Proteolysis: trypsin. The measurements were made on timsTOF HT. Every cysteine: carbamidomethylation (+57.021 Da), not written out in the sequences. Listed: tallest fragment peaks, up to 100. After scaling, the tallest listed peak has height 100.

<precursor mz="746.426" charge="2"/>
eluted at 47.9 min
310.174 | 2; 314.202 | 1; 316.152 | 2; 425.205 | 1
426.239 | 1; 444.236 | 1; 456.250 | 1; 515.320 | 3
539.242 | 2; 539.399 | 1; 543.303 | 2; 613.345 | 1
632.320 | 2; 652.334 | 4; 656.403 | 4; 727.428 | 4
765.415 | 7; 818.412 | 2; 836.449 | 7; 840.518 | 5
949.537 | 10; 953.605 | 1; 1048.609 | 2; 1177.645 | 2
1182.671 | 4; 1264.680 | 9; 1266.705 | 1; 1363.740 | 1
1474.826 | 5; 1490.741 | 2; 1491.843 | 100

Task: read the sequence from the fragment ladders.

A precursor at m/z 746.426 with charge 2+ means a neutral mass of 1490.837 Da.

y series, read from the C-terminus, starting from water plus a proton (19.018):
y2 310.174: +291.156 = a mass that would fit K + Y
y3 425.205: +115.031 = D
y4 539.242: +114.037 = N
y5 652.334: +113.092 = L/I
y6 765.415: +113.081 = L/I
y7 836.449: +71.034 = A
y8 949.537: +113.088 = L/I
y9 1048.609: +99.072 = V
y10 1177.645: +129.036 = E
y11 1264.680: +87.035 = S
y12 1363.740: +99.060 = V
MH+ minus the last y ion: 128.10 = K

b ladder, read from the N-terminal end, beginning with a proton (1.007):
b 656.403: +655.396 = residues not identified by this step
b 727.428: +71.025 = A
b 840.518: +113.090 = L/I
b 953.605: +113.087 = L/I
b 1182.671: +229.066 = a mass that would fit D + N
MH+ minus water minus the last b ion: 291.16 = a mass that would fit K + Y

These steps get as far as KVSEVLALLND[291.156], leaving the gaps open. L = Leu or Ile.

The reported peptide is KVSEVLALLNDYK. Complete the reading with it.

The gap of 291.156 is YK, calculated 291.158.
Its calculated mass is 1490.834 Da, and the precursor gives 1490.837.

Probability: 99%
Fragment matches:
mz,ion
310.174,y2
316.152,int(VSE)
425.205,y3
426.239,b4-H2O
539.242,y4
652.334,y5
656.403,b6
727.428,b7
765.415,y6
836.449,y7
840.518,b8
949.537,y8
953.605,b9
1048.609,y9
1177.645,y10
1182.671,b11
1264.680,y11
1363.740,y12
1491.843,precursor